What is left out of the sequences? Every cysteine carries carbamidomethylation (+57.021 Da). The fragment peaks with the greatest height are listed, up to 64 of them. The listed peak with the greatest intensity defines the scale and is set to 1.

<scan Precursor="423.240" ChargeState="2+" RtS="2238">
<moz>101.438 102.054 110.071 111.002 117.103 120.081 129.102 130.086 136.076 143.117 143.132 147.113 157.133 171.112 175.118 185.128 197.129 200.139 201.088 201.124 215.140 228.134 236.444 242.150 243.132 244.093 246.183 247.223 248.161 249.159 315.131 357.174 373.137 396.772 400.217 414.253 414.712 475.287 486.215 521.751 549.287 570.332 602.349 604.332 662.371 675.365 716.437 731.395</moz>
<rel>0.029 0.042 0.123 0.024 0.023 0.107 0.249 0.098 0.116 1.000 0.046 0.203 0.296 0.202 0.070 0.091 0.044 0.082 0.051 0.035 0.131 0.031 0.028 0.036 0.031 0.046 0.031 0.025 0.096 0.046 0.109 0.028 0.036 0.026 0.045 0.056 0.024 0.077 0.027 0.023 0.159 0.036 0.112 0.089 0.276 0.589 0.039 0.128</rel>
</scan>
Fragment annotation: y1 +K (147.113), y2 +T (248.161), y4 +NI (475.287), y5 +E (604.332), y6 +A (675.365), b2 +GI (171.112), b3 +A (242.150), y1-H2O (129.102), y1-NH3 (130.086), a2 (143.117), internal IA-CO (157.133), internal IA (185.128), internal IT-H2O (197.129), internal NI-CO (200.139), internal AE (201.088), internal IT (215.140), internal NI (228.134), internal EN (244.093), internal AEN (315.131), internal ENI (357.174), imm E (102.054)
What it could be: {"GIAENITK": "98%"}
Modified residues: none
Elemental formula: C36H64N10O13
Calculated monoisotopic mass: 844.4654 Da
Matched intensity: 68%
Bond coverage: 5 of 7
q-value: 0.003
Observed mass: 844.465 Da

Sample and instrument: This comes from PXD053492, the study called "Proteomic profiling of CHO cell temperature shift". Source species: Cricetulus griseus. Sample details: strain: CHO-K1 (monoclonal antibody producing); material: cells; medium: SFM-II; treatment: temperature shift to 31 °C. For digestion, trypsin was used. Fragmentation by HCD; spectra measured on Orbitrap Eclipse.